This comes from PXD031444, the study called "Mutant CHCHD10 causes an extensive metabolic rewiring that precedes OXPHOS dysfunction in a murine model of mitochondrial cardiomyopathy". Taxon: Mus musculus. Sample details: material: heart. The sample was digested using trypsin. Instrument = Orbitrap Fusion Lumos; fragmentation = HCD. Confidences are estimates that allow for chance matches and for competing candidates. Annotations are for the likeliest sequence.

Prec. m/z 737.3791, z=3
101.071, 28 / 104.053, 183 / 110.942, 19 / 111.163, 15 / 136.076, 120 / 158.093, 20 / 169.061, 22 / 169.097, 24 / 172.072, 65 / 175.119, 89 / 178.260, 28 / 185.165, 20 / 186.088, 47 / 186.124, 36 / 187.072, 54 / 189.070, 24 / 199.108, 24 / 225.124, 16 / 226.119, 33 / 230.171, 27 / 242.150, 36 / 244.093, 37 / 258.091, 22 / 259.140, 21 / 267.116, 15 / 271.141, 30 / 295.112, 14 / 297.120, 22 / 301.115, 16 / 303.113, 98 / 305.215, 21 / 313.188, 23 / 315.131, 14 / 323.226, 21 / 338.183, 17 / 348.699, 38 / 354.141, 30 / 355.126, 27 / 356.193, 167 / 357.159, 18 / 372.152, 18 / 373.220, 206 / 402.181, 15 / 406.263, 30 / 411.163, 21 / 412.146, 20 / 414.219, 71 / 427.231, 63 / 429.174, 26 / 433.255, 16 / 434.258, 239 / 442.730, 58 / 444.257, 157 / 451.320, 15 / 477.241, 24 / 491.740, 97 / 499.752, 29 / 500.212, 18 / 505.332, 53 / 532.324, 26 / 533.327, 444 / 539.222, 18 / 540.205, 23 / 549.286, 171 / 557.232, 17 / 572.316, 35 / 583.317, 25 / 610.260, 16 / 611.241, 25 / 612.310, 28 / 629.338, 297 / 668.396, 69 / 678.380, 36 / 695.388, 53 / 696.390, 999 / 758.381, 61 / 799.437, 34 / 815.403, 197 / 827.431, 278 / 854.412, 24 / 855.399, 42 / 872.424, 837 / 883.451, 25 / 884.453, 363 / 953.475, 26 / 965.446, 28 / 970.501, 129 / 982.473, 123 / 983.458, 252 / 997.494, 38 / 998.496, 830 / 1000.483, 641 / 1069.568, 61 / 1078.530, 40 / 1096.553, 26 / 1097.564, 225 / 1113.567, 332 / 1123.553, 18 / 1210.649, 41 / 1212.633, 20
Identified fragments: y1 at 175.119, y3 at 373.220, y4 at 444.257, y5 at 572.316, y6 at 629.338, y7 at 758.381, y8 at 815.403, y9 at 872.424, y10 at 1000.483, y11 at 1113.567, y12 at 1212.633, b1 at 434.258, b2 at 533.327, b3 at 696.390, b4 at 827.431, b5 at 884.453, b6 at 998.496, b7 at 1097.564, b8 at 1210.649, y1-NH3 at 158.093, y2-NH3 at 259.140, y3-NH3 at 356.193, y4-NH3 at 427.231, y6-NH3 at 612.310, y9-H2O at 854.412, y9-NH3 at 855.399, y10-H2O at 982.473, y10-NH3 at 983.458, y10-H2O²⁺ at 491.740, b3-H2O at 678.380, a1 at 406.263, a2 at 505.332, a3 at 668.396, a4 at 799.437, a6 at 970.501, a7 at 1069.568, int GE-H2O at 169.061, int AP at 169.097, int GN at 172.072, int QG at 186.088, int GE at 187.072, int MG at 189.070, int PT at 199.108, int IQ at 242.150, int GGE at 244.093, int YM-CO at 267.116, int GNV at 271.141, int YM at 295.112, int EGQ-H2O at 297.120, int GGEG at 301.115, int MGN at 303.113, int EGQ at 315.131, int QGGE at 372.152, int MGNV at 402.181, imm Q at 101.071, imm M at 104.053, imm Y at 136.076, tag ion at 305.215
Top candidate: (+304.21)-EVYMGNVIQGGEGQAPTR
Estimated confidence: 0.99
Runners-up: -
Molecular formula: C88[13C]7H153N25[15N]2O31S; Calculated monoisotopic mass: 2209.1122 Da; Mass error: +1.5 ppm; Explained intensity: 87%; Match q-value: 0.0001; Protein: Acetyl-CoA acetyltransferase, mitochondrial (Acat1, Q8QZT1); Organism: Mus musculus; Measured neutral mass: 2209.115 Da